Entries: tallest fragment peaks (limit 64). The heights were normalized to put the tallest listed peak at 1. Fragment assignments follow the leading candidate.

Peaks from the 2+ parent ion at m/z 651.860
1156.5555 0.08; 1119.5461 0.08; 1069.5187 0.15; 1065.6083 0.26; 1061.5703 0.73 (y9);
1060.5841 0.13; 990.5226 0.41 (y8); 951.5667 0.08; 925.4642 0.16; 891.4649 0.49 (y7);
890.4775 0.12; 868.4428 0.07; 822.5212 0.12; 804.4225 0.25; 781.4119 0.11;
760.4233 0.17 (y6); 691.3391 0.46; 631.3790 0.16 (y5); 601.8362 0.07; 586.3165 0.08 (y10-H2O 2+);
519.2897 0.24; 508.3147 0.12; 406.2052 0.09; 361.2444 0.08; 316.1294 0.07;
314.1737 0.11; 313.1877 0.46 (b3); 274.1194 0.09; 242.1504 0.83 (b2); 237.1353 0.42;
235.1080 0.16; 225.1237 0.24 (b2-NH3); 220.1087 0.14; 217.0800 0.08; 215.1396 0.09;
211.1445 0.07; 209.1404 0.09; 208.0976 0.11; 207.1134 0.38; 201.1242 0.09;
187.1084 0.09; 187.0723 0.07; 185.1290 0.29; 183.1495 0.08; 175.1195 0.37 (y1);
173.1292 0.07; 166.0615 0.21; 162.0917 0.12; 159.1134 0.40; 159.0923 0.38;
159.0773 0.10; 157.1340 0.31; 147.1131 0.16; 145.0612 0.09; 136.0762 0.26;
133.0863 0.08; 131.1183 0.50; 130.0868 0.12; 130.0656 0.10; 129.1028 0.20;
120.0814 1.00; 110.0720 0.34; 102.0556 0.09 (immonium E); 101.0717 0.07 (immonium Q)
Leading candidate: LQAVMETLLQ(+0.98)R, 50%; else LQAVMETLIQ(+0.98)R, 50%
Neutral mass: 1301.705 Da

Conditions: The proteins had been digested by trypsin. Spectra from Q Exactive HF, fragmentation method HCD.